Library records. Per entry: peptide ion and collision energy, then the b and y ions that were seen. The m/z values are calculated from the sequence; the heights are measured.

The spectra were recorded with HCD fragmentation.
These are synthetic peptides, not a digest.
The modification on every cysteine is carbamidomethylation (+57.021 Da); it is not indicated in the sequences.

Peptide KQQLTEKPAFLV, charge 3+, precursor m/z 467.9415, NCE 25
118.086 0.65 y1
231.170 0.14 y2
257.161 0.03 b2
300.179 0.01 b5^2
385.219 0.08 b3
498.303 0.24 b4
512.793 0.15 b9^2
586.327 1.00 b10^2
599.351 0.10 b5
642.869 0.84 b11^2
728.394 0.18 b6
803.466 0.02 y7
856.489 0.06 b7

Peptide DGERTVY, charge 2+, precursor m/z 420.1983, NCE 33
173.056 0.19 b2
182.081 0.23 y1
302.098 0.08 b3
538.298 1.00 y4
658.315 0.01 b6
667.341 0.26 y5
724.362 0.13 y6

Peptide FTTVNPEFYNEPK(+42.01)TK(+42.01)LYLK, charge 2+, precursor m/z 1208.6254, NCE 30
147.113 0.11 y1
249.123 0.12 b2
260.197 0.12 y2
350.171 0.14 b3
423.260 0.25 y3
449.239 0.09 b4
536.344 0.18 y4
563.282 0.21 b5
660.335 0.01 b6
706.450 0.16 y5
789.378 0.04 b7
807.497 0.19 y6
814.440 0.01 y12^2
927.488 0.27 y14^2
936.446 0.04 b8
977.603 0.04 y7
984.509 0.04 y15^2
1074.656 1.00 y8
1099.510 0.03 b9
1203.698 0.24 y9
1317.741 0.33 y10
1342.595 0.04 b11
1480.805 0.30 y11
1627.873 0.16 y12
1756.916 0.03 y13
1853.968 0.32 y14
1968.011 0.05 y15

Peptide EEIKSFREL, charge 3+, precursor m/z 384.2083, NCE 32
132.102 0.11 y1
326.177 0.02 y5^2
390.224 0.12 y6^2
417.246 0.21 y3
445.740 0.05 b7^2
446.766 0.02 y7^2
511.287 0.01 y8^2
564.314 0.26 y4
651.346 1.00 y5
779.441 0.15 y6

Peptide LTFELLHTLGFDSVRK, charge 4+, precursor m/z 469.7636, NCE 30
147.113 0.06 y1
201.645 0.02 y3^2
215.139 0.46 b2
245.161 0.23 y4^2
303.214 0.04 y2
376.208 0.03 y6^2
387.212 0.03 y10^3
402.282 0.07 y3
404.719 0.10 y7^2
461.261 0.03 y8^2
462.602 0.09 y12^3
489.314 0.45 y4
491.250 0.02 b4
505.616 0.03 y13^3
511.785 0.15 y9^2
554.638 0.26 y14^3
580.315 0.65 y10^2
588.321 0.07 y15^3
604.334 0.42 b5
636.853 0.34 b11^2
693.399 0.66 y12^2
751.410 0.13 y6
757.920 1.00 y13^2
808.431 0.67 y7
831.454 0.13 y14^2
921.515 0.26 y8
1022.563 0.34 y9
1159.622 0.08 y10

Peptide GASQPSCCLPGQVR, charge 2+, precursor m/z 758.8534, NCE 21
129.066 0.05 b2
175.119 0.06 y1
216.098 0.20 b3
274.187 0.05 y2
344.156 0.23 b4
441.209 0.02 b5
459.267 0.04 y4
528.241 0.02 b6
556.320 0.66 y5
587.279 0.92 y10^2
651.308 0.19 y11^2
669.404 0.06 y6
688.272 0.05 b7
694.824 0.17 y12^2
829.435 0.09 y7
848.303 0.04 b8
961.387 0.33 b9
989.466 0.07 y8
1076.498 0.06 y9
1173.550 1.00 y10
1243.519 0.04 b12
1342.588 0.02 b13

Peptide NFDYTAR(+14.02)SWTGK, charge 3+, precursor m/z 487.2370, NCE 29
147.113 0.09 y1
204.134 0.13 y2
262.119 0.07 b2
305.182 0.10 y3
374.709 0.04 y6^2
410.227 0.15 y7^2
460.751 0.38 y8^2
491.261 0.01 y4
542.283 0.72 y9^2
578.293 0.04 y5
599.796 1.00 y10^2
673.330 0.30 y11^2
748.410 0.01 y6
819.447 0.03 y7
920.495 0.07 y8

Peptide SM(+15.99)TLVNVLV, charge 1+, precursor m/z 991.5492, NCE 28
235.075 0.24 b2
336.122 0.32 b3
449.206 0.51 b4
548.275 0.54 b5
662.318 0.43 b6
761.386 1.00 b7
874.470 0.22 b8

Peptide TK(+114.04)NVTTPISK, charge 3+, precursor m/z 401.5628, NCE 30
147.113 0.14 y1
222.644 0.42 y4^2
234.145 0.65 y2
329.680 0.04 b5^2
344.193 0.17 b2
347.229 0.19 y3
444.282 1.00 y4
458.236 0.35 b3
545.329 0.37 y5
557.304 0.24 b4
646.377 0.24 y6
658.352 0.07 b5
745.445 0.02 y7
759.400 0.03 b6

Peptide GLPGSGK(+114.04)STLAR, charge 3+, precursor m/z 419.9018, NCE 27
171.113 0.09 b2
175.119 0.04 y1
246.156 0.07 y2
325.187 0.09 b4
359.240 0.12 y3
395.233 0.01 y6^2
423.743 0.01 y7^2
460.288 0.09 y4
467.259 0.04 y8^2
495.770 0.05 y9^2
544.296 1.00 y10^2
547.320 0.17 y5
789.458 0.01 y6
846.479 0.02 y7
933.511 0.04 y8
990.533 0.05 y9

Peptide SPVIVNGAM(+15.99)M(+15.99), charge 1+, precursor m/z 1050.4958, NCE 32
166.053 0.15 y1
185.092 0.12 b2
284.160 0.99 b3
313.089 0.90 y2
384.126 0.17 y3
397.245 1.00 b4
441.147 0.30 y4
496.313 0.44 b5
555.190 0.39 y5
610.356 0.12 b6
654.259 0.25 y6
667.377 0.14 b7
738.414 0.16 b8
767.343 0.07 y7
885.450 0.09 b9

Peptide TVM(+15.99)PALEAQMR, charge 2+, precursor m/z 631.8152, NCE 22
201.123 0.10 b2
306.159 0.01 y2
348.159 0.32 b3
434.218 0.01 y3
458.239 0.04 y8^2
505.255 0.03 y4
516.249 0.02 b5
531.757 1.00 y9^2
581.291 0.01 y10^2
629.333 0.04 b6
634.298 0.08 y5
747.382 0.06 y6
758.375 0.01 b7
818.419 0.02 y7
915.472 0.82 y8
1062.507 0.12 y9

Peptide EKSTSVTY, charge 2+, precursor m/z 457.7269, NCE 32
182.081 1.00 y1
258.145 0.06 b2
267.132 0.02 b5^2
283.129 0.41 y2
345.177 0.05 b3
446.225 0.02 b4
533.257 0.05 b5
570.277 0.01 y5
632.325 0.07 b6
733.373 0.03 b7